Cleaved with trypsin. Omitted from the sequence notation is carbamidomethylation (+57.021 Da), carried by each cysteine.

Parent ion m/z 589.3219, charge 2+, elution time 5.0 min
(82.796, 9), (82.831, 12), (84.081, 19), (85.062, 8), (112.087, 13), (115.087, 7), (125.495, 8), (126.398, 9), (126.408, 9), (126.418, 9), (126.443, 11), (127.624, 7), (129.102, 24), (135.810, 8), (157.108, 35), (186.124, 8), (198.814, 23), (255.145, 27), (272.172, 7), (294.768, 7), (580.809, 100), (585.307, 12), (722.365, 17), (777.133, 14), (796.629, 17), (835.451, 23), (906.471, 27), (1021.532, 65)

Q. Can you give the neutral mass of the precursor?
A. First m/z − 1.00728, then × 2: 1176.629 Da.

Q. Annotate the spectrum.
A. {"112.087": "Imm-R-NH3", "157.108": "y1-H2O", "255.145": "y2-NH3", "272.172": "y2", "580.809": "precursor-NH3++", "585.307": "y5", "722.365": "y6", "835.451": "y7", "906.471": "b7", "1021.532": "y8"}

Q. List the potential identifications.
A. RWLHQANPR (99%)

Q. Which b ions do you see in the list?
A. b7.

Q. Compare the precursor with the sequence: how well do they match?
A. Theory gives m/z 589.3205; the error is then +2.4 ppm.

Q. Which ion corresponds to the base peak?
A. m/z 580.809 is identified as precursor-NH3++, representing the whole peptide after loss of ammonia.